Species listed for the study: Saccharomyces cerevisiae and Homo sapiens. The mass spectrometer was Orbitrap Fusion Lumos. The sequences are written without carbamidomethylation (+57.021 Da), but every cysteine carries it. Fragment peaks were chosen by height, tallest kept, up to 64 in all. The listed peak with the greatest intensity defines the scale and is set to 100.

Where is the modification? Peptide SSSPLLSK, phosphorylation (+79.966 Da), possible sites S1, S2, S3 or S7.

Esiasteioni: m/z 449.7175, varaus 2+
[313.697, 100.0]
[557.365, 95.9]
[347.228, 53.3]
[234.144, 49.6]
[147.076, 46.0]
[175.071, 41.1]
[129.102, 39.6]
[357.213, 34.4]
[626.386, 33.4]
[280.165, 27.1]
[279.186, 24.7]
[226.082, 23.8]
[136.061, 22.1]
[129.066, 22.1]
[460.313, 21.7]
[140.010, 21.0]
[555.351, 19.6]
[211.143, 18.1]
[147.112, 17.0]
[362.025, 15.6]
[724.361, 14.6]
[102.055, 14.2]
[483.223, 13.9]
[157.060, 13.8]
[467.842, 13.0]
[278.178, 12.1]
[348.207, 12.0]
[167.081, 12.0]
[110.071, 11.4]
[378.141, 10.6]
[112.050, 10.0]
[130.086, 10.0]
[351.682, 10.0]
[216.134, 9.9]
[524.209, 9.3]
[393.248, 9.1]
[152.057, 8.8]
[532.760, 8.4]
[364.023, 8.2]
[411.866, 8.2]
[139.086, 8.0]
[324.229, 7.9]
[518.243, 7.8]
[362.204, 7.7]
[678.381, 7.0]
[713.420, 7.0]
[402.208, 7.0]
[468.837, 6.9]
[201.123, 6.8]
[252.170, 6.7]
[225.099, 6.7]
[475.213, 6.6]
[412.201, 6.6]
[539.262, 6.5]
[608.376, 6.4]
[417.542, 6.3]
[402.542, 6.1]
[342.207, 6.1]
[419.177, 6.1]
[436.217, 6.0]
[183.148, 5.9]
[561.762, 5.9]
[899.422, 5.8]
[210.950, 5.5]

b2 at 175.071 and y6 at 724.361 will fit S3 but will not fit S2. The fragment evidence, b2 at 175.071 and y6 at 724.361, agrees with S3 but not with S1. Evidence: y2 at 234.144, y3 at 347.228 and y5 at 557.365. Fits S3. Does not fit S7. Position of the modification: S3. Written out: SSS(ph)PLLSK.

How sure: 99%
Peak assignments:
y1	147.112
y2	234.144
y3	347.228
y4	460.313
y5	557.365
y5 2+	279.186
y6	724.361
b2	175.071
y1-H2O	129.102
y1-NH3	130.086
y2-H2O	216.134
y6-H3PO4	626.386
y6-H3PO4 2+	313.697
y7-H3PO4	713.420
y7-H3PO4 2+	357.213
b2-H2O	157.060
a2	147.076
int(PL-CO)	183.148
int(LS)	201.123
int(PL)	211.143
int(PLL)	324.229
int(S(ph)PL)	378.141